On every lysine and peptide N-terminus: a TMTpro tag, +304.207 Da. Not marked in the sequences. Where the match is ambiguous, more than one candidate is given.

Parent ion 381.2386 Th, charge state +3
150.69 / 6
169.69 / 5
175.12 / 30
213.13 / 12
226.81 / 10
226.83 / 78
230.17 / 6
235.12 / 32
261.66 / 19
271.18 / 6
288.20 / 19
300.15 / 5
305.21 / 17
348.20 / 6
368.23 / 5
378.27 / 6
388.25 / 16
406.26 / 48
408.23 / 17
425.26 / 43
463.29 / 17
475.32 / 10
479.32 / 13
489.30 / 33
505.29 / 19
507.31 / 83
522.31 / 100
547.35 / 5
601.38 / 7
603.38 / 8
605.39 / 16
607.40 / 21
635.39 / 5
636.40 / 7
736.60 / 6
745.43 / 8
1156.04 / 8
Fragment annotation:
| m/z | ion |
|---|---|
| 175.12 | y1 |
| 213.13 | y3²⁺ |
| 235.12 | int. PH |
| 261.66 | y4²⁺ |
| 271.18 | y2-NH3 |
| 288.20 | y2 |
| 305.21 | intact tag |
| 348.20 | int. LPH |
| 378.27 | a1 |
| 406.26 | b1 |
| 408.23 | y3-NH3 |
| 425.26 | y3 |
| 479.32 | a2 |
| 489.30 | b2-H2O |
| 505.29 | y4-NH3 |
| 507.31 | b2 |
| 522.31 | y4 |
| 635.39 | y5 |
Putative peptide: TTLPHIR (high)
Molecular formula: C45[13C]7H89N13[15N]2O13; Theoretical neutral mass: 1140.6940 Da; Mass error: -0.0 ppm; Explained intensity: 68%; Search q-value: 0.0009; Order not fixed by the main ion series: none

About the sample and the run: Digestion: trypsin. These spectra were measured on Orbitrap Fusion Lumos.